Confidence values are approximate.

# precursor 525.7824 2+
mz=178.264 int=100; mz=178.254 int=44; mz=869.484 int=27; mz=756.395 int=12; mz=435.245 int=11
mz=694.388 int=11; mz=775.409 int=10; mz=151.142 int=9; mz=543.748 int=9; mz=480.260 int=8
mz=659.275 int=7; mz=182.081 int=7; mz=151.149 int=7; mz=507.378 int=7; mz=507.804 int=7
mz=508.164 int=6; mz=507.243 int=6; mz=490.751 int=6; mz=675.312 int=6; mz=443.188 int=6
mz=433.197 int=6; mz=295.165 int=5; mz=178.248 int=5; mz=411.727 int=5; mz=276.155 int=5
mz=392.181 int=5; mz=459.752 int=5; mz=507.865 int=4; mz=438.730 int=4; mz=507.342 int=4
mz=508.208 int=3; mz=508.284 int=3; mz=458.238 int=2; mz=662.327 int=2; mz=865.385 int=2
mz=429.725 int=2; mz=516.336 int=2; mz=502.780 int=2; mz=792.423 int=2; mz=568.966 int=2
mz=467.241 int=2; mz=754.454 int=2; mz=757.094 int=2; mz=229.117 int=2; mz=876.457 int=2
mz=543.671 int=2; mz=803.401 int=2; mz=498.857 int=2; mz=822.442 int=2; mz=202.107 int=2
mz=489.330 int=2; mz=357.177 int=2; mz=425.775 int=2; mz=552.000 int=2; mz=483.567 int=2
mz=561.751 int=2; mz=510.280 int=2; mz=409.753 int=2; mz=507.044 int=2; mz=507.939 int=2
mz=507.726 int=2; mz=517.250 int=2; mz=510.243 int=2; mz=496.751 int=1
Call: DLQGSRVLY 0.95
Modifications: none | Chemical formula: C46H75N13O15 | Theoretical neutral mass: 1049.5506 Da | Backbone bonds with an ion: 4 of 8 | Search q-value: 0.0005 | Order taken from the database: D1-L2, G4-V7
Explained peaks: b8 (869.484), b7 (756.395), b8²⁺ (435.245), y6 (694.388), y1 (182.081), y2 (295.165), y7²⁺ (411.727), y8-NH3²⁺ (459.752), b2 (229.117), y7 (822.442), b3 (357.177)

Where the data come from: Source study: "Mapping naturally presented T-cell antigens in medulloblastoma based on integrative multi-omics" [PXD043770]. Sample from Homo sapiens. Sample details: material: brain tumor tissue; clinical group: medulloblastoma; extract: HLA class I immunoprecipitation (W6/32). Was there a digestion step? No, the peptides were measured without protease treatment. Acquisition: CID on Orbitrap Fusion Lumos.